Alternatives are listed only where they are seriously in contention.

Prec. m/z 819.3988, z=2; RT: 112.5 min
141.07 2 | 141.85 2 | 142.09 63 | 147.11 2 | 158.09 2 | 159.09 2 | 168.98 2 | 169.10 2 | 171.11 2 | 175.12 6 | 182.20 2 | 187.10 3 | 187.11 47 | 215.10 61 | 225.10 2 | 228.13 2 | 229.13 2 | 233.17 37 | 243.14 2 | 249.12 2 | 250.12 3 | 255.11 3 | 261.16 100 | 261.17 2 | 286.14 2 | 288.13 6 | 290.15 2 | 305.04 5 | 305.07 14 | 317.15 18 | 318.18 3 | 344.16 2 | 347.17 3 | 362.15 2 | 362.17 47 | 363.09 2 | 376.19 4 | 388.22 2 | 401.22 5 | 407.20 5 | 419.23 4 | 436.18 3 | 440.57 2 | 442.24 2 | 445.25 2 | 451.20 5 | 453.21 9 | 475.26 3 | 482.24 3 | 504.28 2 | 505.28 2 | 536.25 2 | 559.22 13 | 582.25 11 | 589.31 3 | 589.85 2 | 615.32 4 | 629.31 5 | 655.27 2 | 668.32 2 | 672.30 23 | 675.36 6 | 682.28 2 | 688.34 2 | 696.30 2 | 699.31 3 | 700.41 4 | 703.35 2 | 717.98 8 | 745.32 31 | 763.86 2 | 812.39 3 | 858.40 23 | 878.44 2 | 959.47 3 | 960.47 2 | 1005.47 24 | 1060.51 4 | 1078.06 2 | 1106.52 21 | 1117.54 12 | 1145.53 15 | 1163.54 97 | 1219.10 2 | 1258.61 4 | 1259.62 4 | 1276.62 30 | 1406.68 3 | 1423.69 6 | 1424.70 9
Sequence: DVFLGTFLYEYS[+27.9949]R
ID confidence: fairly high, 90%
PTMs: formylation on S12; Precursor mass error: +3.5 ppm; Matched intensity: 68%; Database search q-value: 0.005; Protein's organism: Mus musculus; Observed mass: 1636.783 Da
Annotation: 158.09 -> y1-NH3 | 171.11 -> internal LG | 175.12 -> y1 | 187.11 -> a2 | 215.10 -> b2 | 233.17 -> internal FL-CO | 249.12 -> internal TF | 261.16 -> internal FL | 290.15 -> y2 | 318.18 -> internal FLG | 344.16 -> b3-H2O | 362.17 -> b3 | 419.23 -> internal FLGT | 436.18 -> y3-NH3 | 453.21 -> y3 | 475.26 -> b4 | 582.25 -> y4 | 615.32 -> b6-H2O | 703.35 -> y11-H2O++ | 745.32 -> y5 | 858.40 -> y6 | 1005.47 -> y7 | 1106.52 -> y8 | 1145.53 -> y9-H2O | 1163.54 -> y9 | 1258.61 -> y10-H2O | 1259.62 -> y10-H2O 13C | 1276.62 -> y10 | 1406.68 -> y11-NH3 | 1423.69 -> y11 | 1424.70 -> y11 13C

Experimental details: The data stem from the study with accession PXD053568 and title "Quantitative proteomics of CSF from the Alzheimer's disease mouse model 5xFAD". The sample is from Mus musculus. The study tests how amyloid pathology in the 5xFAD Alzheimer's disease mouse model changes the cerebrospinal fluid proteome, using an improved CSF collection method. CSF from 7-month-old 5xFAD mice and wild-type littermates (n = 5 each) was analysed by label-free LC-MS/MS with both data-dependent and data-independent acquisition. The sample: material: cerebrospinal fluid. Enzyme used for proteolysis: trypsin. Peptides were fragmented with HCD and the spectra were recorded on Q Exactive HF.